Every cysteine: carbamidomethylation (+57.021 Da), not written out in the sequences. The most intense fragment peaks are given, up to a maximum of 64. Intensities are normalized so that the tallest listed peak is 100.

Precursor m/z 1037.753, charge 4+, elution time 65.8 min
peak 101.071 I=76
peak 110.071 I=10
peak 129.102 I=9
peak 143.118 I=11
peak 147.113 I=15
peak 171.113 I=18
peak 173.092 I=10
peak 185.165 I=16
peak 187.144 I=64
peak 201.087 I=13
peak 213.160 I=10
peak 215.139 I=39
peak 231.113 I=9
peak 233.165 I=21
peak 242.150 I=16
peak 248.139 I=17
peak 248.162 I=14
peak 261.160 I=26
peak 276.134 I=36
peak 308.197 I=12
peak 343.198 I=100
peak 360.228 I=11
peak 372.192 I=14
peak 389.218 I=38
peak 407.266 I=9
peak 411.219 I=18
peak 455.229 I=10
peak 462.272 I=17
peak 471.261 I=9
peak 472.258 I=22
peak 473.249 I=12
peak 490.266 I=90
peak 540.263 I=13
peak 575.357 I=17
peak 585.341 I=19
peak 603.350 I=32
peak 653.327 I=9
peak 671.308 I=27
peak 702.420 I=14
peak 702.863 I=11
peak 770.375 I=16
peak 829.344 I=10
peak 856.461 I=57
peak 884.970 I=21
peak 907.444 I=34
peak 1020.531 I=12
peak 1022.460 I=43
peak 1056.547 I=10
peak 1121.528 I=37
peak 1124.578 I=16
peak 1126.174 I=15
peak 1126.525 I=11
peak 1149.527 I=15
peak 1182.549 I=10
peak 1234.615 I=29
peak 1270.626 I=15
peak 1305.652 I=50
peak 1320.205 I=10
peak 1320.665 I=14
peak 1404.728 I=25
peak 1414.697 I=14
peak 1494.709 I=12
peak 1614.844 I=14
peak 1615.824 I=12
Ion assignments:
mz,ion
147.113,y1 +K
248.162,y2 +T
411.219,y3 +Y
540.263,y4 +E
671.308,y5 +M
770.375,y6 +V
907.444,y7 +H
1022.460,y8 +D
1121.528,y9 +V
1234.615,y10 +L
1305.652,y11 +A
653.327,y11 2+
1404.728,y12 +V
702.863,y12 2+
1614.844,y14 +PI
856.461,y15 2+ +P
884.970,y16 2+ +G
1020.531,y19 2+ +AAE
1124.578,y21 2+ +HA
1270.626,y23 2+ +YE
1149.527,y32 3+
1182.549,y33 3+ +V
215.139,b2 +TL
343.198,b3 +Q
490.266,b4 +F
603.350,b5 +I
702.420,b6 +V
129.102,y1-H2O
472.258,b4-H2O
585.341,b5-H2O
1056.547,b10-H2O
187.144,a2
462.272,a4
575.357,a5
143.118,internal VA-CO
171.113,internal VA
173.092,internal AE-CO
185.165,internal IV-CO
201.087,internal AE
213.160,internal IV
233.165,internal FI-CO
242.150,internal LQ
248.139,internal QF-CO
261.160,internal FI
276.134,internal QF
308.197,internal PPI
360.228,internal FIV
389.218,internal LQF
407.266,internal PPIV
101.071,immonium Q
110.071,immonium H
Possible sequences:
  TLQFIVAEDGSCGMVYEHAAAEGPPIVALVDHVMEYTK (confident, 99%)
PTMs: only the fixed ones
Molecular formula: C184H283N45O58S3
Protein: Carnitine O-acetyltransferase (Crat, P47934)
Species: Mus musculus
Observed mass: 4146.983 Da
Residues the ladder does not order: T1-L2, A7-V15, Y16-E17, H18-A19, A20-E22, P25-I26

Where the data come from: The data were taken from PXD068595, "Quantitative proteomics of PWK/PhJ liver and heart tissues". In terms of species, the sample is from Mus musculus. Recorded for this sample: strain: PWK/PhJ; material: heart. Enzyme: trypsin. Spectra from Orbitrap Exploris 480, fragmentation method HCD.